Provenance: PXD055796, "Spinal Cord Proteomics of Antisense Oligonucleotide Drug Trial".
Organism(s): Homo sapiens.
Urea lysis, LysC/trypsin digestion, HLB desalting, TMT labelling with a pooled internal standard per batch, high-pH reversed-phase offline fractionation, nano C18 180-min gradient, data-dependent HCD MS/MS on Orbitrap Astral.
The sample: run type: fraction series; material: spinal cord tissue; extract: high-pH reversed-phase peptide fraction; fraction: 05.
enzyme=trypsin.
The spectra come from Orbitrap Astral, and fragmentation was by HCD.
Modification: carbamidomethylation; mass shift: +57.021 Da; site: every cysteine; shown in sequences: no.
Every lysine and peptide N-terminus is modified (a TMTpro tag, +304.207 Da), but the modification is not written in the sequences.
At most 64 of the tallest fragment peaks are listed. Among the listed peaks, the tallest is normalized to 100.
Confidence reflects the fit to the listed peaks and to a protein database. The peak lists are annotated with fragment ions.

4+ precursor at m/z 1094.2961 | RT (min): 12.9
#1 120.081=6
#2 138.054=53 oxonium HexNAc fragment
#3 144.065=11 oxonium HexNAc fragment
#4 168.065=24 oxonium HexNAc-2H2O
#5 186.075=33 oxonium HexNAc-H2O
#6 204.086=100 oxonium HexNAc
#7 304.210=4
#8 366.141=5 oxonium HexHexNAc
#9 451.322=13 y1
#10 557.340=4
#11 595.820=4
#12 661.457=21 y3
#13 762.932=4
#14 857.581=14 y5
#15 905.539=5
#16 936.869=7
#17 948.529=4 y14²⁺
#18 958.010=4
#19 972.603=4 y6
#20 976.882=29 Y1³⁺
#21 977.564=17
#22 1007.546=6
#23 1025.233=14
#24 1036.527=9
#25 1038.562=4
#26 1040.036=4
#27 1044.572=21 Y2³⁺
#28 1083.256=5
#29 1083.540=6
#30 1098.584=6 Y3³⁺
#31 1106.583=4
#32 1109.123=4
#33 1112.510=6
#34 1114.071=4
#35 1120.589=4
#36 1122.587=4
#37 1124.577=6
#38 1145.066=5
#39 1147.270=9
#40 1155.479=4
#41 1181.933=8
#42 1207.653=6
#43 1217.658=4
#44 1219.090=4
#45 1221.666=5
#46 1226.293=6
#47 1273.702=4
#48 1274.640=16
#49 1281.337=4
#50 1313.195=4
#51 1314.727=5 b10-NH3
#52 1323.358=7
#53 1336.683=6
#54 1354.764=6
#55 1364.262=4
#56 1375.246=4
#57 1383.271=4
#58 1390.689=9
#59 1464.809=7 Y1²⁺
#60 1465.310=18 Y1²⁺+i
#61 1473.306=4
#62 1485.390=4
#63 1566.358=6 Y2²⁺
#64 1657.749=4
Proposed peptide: VNVVNSTLAEVHWDPVPLK with an N-glycan of about 1648 Da, composition not settled, taking the precursor as the M+1 isotope peak
Match confidence: 0.90